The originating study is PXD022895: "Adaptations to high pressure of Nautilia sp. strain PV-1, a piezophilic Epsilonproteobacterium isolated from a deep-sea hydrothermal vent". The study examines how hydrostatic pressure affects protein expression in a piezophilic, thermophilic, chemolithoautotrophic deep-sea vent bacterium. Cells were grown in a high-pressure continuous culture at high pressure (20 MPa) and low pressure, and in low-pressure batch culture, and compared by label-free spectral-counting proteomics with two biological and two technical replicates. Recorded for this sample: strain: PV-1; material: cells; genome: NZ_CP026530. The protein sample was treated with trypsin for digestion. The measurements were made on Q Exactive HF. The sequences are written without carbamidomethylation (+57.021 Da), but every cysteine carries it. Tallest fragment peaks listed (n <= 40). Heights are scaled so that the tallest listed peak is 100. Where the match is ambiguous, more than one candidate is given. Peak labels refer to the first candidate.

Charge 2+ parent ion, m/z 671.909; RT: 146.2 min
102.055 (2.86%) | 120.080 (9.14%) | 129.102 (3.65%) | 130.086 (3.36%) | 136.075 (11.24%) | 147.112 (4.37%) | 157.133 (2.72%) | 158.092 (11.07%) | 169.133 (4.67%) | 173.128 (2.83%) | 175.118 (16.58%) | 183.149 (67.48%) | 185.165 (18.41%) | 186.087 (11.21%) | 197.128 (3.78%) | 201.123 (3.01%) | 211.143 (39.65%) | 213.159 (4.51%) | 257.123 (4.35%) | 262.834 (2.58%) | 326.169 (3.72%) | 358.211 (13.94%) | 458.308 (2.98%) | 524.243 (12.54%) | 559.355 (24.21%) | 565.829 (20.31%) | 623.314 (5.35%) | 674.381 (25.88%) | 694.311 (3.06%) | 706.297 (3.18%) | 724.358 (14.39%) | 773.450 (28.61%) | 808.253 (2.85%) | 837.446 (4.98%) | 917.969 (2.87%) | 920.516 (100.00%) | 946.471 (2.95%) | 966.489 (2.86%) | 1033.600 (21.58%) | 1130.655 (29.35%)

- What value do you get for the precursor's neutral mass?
  1341.803 Da, the result of (m/z minus 1.00728) times 2.

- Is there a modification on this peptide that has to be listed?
  The answer is no.

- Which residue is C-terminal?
  The residue is arginine (R).

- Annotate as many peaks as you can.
  175.118 y1 +R, 458.308 y4 +GLL, 559.355 y5 +T, 674.381 y6 +D, 773.450 y7 +V, 920.516 y8 +F, 1033.600 y9 +I, 1130.655 y10 +P, 565.829 y10++, 213.159 b2 +LV, 158.092 y1-NH3, 185.165 a2, 169.133 int. VP-CO, 183.149 int. PI-CO, 197.128 int. VP, 211.143 int. PI, 358.211 int. PIF, 120.080 imm(F)

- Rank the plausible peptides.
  {"LVPIFVDTGLLR": "99%"}

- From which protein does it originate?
  GMP synthase [glutamine-hydrolyzing] (guaA, B9L9S5, Nautilia profundicola), residues 242 to 253.

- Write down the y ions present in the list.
  y1, y4, y5, y6, y7, y8, y9 and y10.

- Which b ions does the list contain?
  b2.

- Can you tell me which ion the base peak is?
  Ion: y8. m/z: 920.516. Corresponds to the last 8 residues (FVDTGLLR), charge 1+.